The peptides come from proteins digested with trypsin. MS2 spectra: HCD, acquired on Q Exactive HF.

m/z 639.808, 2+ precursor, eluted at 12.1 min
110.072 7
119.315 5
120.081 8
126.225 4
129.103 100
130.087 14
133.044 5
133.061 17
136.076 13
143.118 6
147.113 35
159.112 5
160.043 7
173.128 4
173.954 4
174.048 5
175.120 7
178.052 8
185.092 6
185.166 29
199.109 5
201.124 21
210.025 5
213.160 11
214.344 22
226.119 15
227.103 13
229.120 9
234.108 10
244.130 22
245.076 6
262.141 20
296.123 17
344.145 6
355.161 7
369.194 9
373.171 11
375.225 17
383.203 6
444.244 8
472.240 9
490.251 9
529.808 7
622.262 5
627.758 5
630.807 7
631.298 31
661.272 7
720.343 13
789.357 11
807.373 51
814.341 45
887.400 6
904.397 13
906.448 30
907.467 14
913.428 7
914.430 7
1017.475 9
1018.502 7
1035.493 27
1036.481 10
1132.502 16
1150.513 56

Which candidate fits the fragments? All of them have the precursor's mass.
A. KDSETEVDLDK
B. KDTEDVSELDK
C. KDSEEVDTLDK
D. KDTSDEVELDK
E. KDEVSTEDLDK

Candidate E. b and y ions matched to peaks: 11 for A, 9 for B, 9 for C, 9 for D and 16 for E.

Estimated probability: 99%
Peak identities:
y1-H2O 129.103
y1-NH3 130.087
y1 147.113
EV-CO internal 201.124
b2-H2O 226.119
b2-NH3 227.103
EV internal 229.120
b2 244.130
DE internal 245.076
y2 262.141
DEV internal 344.145
b3-H2O 355.161
b3 373.171
y3 375.225
a4 444.244
b4 472.240
y4 490.251
parent-H2O(2+) 630.807
parent-NH3(2+) 631.298
y6 720.343
b7 789.357
y7 807.373
b8 904.397
y8 906.448
b9 1017.475
y9 1035.493
b10 1132.502
y10 1150.513